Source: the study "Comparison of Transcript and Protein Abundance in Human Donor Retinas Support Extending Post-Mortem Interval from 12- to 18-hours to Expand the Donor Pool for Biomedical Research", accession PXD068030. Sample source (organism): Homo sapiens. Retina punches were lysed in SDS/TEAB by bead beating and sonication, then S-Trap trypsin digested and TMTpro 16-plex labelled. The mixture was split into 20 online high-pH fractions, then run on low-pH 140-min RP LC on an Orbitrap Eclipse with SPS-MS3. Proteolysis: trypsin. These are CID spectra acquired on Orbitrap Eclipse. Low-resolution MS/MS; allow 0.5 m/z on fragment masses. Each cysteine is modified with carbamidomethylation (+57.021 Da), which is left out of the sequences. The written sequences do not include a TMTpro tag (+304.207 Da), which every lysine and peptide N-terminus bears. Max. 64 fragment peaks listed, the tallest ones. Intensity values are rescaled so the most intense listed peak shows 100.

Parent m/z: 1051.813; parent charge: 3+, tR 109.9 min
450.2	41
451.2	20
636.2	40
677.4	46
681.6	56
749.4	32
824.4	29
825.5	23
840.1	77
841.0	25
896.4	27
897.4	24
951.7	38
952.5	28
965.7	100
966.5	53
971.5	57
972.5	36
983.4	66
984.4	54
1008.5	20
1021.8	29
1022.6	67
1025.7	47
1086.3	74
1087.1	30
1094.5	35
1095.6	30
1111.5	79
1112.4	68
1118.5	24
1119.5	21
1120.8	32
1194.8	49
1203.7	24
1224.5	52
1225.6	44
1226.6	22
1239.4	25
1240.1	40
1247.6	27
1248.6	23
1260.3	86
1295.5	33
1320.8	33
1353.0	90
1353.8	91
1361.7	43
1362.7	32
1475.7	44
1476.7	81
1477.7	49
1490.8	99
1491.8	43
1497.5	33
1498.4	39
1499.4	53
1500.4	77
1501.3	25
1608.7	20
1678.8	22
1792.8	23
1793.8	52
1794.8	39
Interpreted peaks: [(450.2, "y3"), (636.2, "y5"), (749.4, "y6"), (896.4, "y7"), (983.4, "y8"), (1111.5, "y9"), (1224.5, "y10"), (1361.7, "y11"), (681.6, "y11++"), (1476.7, "y12"), (1678.8, "y14"), (840.1, "y14++"), (1793.8, "y15"), (1239.4, "y20++"), (677.4, "b3"), (824.4, "b4"), (971.5, "b5"), (1118.5, "b6"), (1247.6, "b7"), (1475.7, "b9"), (1792.8, "b12"), (965.7, "b13++"), (1021.8, "b14++"), (1086.3, "b15++"), (1295.5, "b19++"), (1353.0, "b20++"), (972.5, "b5 isotope"), (1112.4, "y9 isotope"), (1119.5, "b6 isotope"), (1225.6, "y10 isotope"), (1248.6, "b7 isotope"), (1362.7, "y11 isotope"), (1477.7, "y12 isotope"), (1794.8, "y15 isotope")]
Shortlist:
1. EQDFFFELDAMDHLQSFIADCDR: confident, 99%
Molecular formula: C133[13C]7H202N32[15N]2O45S2
Calculated monoisotopic mass: 3152.4180 Da
Cleavages seen: 17 of 22
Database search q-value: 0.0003
Organism: Homo sapiens
Order not shown by the fragments: E1-D3, A10-M11, C21-R23